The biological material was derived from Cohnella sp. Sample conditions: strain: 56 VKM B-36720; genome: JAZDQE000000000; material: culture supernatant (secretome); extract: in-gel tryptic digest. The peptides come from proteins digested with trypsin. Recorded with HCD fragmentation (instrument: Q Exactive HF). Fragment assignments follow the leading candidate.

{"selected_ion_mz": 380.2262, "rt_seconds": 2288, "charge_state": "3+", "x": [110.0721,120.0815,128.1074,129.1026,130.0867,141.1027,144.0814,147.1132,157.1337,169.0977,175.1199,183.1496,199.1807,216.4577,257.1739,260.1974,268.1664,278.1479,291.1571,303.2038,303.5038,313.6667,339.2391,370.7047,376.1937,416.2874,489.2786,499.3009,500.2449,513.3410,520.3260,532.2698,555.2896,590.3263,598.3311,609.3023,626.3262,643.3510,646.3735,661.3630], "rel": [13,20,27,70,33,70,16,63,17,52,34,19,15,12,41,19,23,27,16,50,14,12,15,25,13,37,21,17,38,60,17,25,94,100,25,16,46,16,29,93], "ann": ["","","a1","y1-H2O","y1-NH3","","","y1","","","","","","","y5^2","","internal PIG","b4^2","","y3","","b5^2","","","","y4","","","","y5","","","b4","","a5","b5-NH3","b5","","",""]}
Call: [Acetyl]-LRENAPIGVK
Estimated confidence: favoured
Observed mass: 1137.657 Da